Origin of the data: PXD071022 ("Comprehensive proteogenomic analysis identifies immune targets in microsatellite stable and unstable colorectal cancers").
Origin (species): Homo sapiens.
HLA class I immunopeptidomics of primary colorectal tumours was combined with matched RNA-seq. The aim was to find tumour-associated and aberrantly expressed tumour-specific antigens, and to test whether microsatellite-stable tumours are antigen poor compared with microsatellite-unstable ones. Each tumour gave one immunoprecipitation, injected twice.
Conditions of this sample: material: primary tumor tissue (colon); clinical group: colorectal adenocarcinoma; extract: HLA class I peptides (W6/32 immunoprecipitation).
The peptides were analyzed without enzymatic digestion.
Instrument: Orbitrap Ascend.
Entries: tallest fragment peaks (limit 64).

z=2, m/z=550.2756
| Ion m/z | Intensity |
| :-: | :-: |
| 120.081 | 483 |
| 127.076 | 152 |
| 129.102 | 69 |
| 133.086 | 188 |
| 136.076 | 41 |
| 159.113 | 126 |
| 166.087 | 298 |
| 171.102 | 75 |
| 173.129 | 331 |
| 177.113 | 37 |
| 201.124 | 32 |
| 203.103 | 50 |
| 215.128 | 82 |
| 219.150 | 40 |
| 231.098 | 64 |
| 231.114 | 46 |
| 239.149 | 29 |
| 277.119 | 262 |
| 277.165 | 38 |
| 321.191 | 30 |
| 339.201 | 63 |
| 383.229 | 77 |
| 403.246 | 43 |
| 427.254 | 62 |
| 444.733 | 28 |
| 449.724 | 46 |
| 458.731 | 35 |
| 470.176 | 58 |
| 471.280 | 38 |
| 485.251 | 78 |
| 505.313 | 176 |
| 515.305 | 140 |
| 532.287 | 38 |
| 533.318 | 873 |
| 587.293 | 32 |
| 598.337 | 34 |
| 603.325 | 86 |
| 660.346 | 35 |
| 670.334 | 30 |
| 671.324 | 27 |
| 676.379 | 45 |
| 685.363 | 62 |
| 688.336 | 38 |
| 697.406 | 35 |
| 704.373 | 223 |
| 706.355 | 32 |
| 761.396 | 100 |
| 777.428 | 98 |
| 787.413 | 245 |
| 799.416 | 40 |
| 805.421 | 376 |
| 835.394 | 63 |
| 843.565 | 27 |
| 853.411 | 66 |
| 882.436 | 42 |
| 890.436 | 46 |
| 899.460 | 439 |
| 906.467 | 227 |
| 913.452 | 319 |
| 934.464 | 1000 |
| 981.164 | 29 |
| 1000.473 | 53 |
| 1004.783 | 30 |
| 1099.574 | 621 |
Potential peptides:
1) VFREATTEF	secure, 99%
Molecular formula: C50H74N12O16; Precursor error: +1.9 ppm; Cleavages seen: 8 of 8; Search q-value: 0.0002; Protein: Filamin-A (FLNA, P21333); Protein's organism: Homo sapiens
Peak assignments: immonium F = 120.081, y1 = 166.087, a2 = 219.150, y2-H2O = 277.119, b3 = 403.246, b8-H2O++ = 458.731, b4 = 532.287, b5 = 603.325, a6 = 676.379, b6 = 704.373, a7 = 777.428, b7-H2O = 787.413, b7 = 805.421, y7-H2O = 835.394, y7 = 853.411, a8 = 906.467, b8 = 934.464, y8 = 1000.473
Likely interfering peptide: SVNNSIFYR (2+), giving y3 = 485.251, y4 = 598.337, y5 = 685.363, y6 = 799.416, y7 = 913.452